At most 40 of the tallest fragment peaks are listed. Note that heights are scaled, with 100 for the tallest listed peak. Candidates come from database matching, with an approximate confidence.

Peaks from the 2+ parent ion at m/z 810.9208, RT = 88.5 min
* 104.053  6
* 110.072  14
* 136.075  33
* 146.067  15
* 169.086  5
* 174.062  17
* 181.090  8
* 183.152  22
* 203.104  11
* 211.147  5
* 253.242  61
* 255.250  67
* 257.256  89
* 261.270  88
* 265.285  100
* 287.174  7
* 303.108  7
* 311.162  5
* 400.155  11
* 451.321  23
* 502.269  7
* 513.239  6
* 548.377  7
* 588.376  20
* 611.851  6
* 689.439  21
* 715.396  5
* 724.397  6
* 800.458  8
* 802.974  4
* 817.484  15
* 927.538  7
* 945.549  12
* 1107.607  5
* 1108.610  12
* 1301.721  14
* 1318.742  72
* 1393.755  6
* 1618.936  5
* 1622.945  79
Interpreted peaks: 451.321 = y(1) | 588.376 = y(2) | 689.439 = y(3) | 817.484 = y(4) | 945.549 = y(5) | 1108.610 = y(6) | 1318.742 = y(8) | 724.397 = y(9)++ | 400.155 = b(3) | 513.239 = b(4) | 800.458 = y(4)-NH3 | 927.538 = y(5)-H2O | 1301.721 = y(8)-NH3 | 715.396 = y(9)-H2O++ | 502.269 = internal PLYQ | 104.053 = imm(M) | 110.072 = imm(H) | 136.075 = imm(Y)
First choice: [Acetyl]-MEPLYQQTHK[TMTpro]
Chance of being right: 0.99
Mods: acetylation on the N-terminus and a TMTpro tag on K10 | Calculated mass: 1619.8302 Da | Bond coverage: 9 of 9 | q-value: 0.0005 | Taxon: Cricetulus griseus

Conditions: Organism of origin: Cricetulus griseus. Sample details: run type: fraction series; strain: CHO-K1 GS; material: cells; extract: tryptic peptides, high pH reversed-phase fraction; fraction: fraction 2. Digestion was done with trypsin. The spectra were recorded on timsTOF Pro.